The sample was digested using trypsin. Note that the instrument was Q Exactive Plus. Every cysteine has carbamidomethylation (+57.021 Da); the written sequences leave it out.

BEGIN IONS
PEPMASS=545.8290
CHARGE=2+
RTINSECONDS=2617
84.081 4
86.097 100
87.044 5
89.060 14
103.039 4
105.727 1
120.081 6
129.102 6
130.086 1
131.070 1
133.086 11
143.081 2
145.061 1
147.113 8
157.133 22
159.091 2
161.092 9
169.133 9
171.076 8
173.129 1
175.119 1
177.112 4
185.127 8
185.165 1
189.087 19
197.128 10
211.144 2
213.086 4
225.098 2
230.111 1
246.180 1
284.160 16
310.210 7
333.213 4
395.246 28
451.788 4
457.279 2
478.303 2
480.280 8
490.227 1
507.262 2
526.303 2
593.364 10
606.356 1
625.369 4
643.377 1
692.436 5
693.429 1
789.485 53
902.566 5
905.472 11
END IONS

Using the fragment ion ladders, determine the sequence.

Neutral precursor mass: 1089.643 Da, from m/z 545.8290 at charge 2+.

Here is the y series, read from the C-terminus and starting from water plus a proton (19.018):
y1 147.113: +128.095 = K
y2 246.180: +99.067 = V
y3 333.213: +87.033 = S
y4 480.280: +147.067 = F
y5 593.364: +113.084 = L/I
y6 692.436: +99.072 = V
y7 789.485: +97.049 = P
y8 902.566: +113.081 = L/I
From the final y ion to the whole peptide (MH+): 188.08 = maybe S + T; order not shown

From these steps alone: {188.08}LPVLFSVK. L stands for leucine or isoleucine, which have the same mass.

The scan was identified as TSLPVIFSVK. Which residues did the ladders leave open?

188.08: TS, 188.080 by calculation
The peptide's calculated mass is 1089.643 Da.

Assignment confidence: 99%
Peaks accounted for: 86.097 (immonium L/I), 789.485 (y7), 395.246 (y7(2+)), 189.087 (b2), 284.160 (b3-18), 593.364 (y5), 197.128 (int PV), 169.133 (int PV-28), 161.092 (a2), 480.280 (y4), 171.076 (b2-18), 147.113 (y1), 310.210 (int LPV), 129.102 (y1-18), 120.081 (immonium F), 902.566 (y8), 692.436 (y6), 333.213 (y3), 84.081 (immonium K-17), 451.788 (y8(2+)), 457.279 (int PVIF), 211.144 (int LP), 643.377 (int PVIFSV), 130.086 (y1-17), 246.180 (y2)